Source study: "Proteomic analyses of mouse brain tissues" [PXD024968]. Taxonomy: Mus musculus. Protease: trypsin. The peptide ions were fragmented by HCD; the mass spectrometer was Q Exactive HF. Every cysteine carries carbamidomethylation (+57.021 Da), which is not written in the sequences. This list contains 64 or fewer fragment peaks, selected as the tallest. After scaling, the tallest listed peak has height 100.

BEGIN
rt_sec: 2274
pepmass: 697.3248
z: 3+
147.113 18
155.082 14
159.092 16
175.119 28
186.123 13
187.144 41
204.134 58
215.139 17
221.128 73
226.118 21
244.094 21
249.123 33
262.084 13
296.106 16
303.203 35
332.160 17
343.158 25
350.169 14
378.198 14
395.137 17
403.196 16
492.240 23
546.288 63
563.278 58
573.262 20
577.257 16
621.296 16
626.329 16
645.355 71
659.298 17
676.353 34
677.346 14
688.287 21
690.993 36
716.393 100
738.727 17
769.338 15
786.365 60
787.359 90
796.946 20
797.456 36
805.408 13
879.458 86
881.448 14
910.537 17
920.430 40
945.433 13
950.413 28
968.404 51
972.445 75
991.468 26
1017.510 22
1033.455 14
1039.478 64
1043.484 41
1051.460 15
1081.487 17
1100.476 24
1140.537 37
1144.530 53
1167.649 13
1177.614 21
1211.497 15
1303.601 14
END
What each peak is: y7 (716.393), b8 (787.359), y8 (879.458), y6 (645.355), y9 (1039.478), y5 (546.288), y2 (204.134), y10 (1140.537), y3 (303.203), b5-H2O 2+ (249.123), b9 (950.413), int. VNE (343.158), int. NE (244.094), y1 (147.113), int. CYA (395.137), b7 (659.298), b8-H2O (769.338), b10 (1051.460), b11 (1211.497), b10-H2O (1033.455), y11 (1303.601), int. TC (262.084), y2-H2O (186.123)
Call: VDKGDSGQYTCYAVNEVGK
Certainty: 90%
Other candidates: none
Mods: only the fixed ones
Chemical formula: C88H136N24O33S
Calculated monoisotopic mass: 2088.9422 Da
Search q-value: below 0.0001
Source protein: Titin (Ttn, A2ASS6)
Position in protein: 9103-9121
Order not shown by the fragments: V1-G7, N15-E16